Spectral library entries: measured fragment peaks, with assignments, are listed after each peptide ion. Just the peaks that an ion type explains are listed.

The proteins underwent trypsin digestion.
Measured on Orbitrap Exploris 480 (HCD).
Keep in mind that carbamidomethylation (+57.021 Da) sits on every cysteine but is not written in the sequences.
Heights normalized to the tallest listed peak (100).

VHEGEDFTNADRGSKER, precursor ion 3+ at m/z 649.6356
102.055|1 [imm(E)]
110.071|14 [imm(H)]
175.119|9 [y1]
209.139|11 [a2]
237.134|53 [b2]
239.113|1 [internal-HE-CO]
267.108|4 [internal-HE]
366.177|15 [b3]
366.710|7 [y6++]
567.284|2 [y10++]
576.303|1 [y5]
616.614|75 [y16+++]
631.808|1 [y11-H2O++]
632.306|3 [y11-NH3++]
640.822|15 [y11++]
643.633|8 [precursor-H2O+++]
643.966|10 [precursor-NH3+++]
667.267|2 [b6]
698.335|6 [y12++]
732.420|2 [y6]
762.853|3 [y13++]
763.353|3 [y13++ 13C]
782.361|2 [y14-H2O++]
782.856|3 [y14-NH3++]
791.366|48 [y14++]
846.882|15 [y15-H2O++]
847.380|18 [y15-NH3++]
855.888|100 [y15++]
886.898|1 [b16++]
924.429|6 [y16++]
Match probability: 99%

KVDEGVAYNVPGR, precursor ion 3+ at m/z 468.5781
102.055|16 [imm(E)]
136.076|100 [imm(Y)]
165.100|17 [y3++]
175.119|24 [y1]
312.166|10 [y3-NH3]
329.193|94 [y3]
428.262|21 [y4]
525.275|9 [y5-NH3]
529.260|8 [b5]
542.304|41 [y5]
628.333|30 [b6]
699.373|57 [b7]
705.374|19 [y6]
862.435|13 [b8]
976.478|15 [b9]
Match probability: 90%